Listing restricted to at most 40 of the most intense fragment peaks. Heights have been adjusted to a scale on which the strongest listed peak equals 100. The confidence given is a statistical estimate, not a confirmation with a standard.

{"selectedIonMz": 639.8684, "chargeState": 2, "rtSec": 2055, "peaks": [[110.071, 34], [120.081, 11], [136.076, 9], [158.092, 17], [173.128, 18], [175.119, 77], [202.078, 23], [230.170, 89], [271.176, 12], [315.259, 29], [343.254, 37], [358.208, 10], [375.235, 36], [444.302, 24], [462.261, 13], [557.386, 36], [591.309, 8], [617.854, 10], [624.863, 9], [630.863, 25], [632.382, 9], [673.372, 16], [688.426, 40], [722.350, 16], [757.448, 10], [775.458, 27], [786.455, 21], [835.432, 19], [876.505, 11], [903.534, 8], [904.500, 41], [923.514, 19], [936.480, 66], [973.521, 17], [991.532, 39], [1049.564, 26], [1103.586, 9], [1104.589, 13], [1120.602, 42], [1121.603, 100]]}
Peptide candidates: {"[+229.1629]-LTLMSESLR": "secure"}
Monoisotopic mass: 1277.7216 Da; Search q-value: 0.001; Precursor neutral mass: 1277.722 Da
Marked peaks:
m/z 158.092: y1-NH3
m/z 175.119: y1
m/z 230.170: cleaved tag
m/z 271.176: y2-NH3
m/z 315.259: a1
m/z 343.254: b1
m/z 358.208: y3-NH3
m/z 375.235: y3
m/z 444.302: b2
m/z 557.386: b3
m/z 591.309: y5
m/z 630.863: prec-H2O^2
m/z 688.426: b4
m/z 722.350: y6
m/z 757.448: b5-H2O
m/z 775.458: b5
m/z 835.432: y7
m/z 876.505: a6
m/z 904.500: b6
m/z 936.480: y8
m/z 973.521: b7-H2O
m/z 991.532: b7

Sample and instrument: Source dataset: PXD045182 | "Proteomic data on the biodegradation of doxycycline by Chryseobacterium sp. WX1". Source organism: Chryseobacterium sp. P567. Conditions of this sample: strain: WX1; material: cells; time: 24 h; medium: doxycycline degradation medium. Cleaved with trypsin. The instrument was Orbitrap Exploris 480, and the fragmentation method was HCD.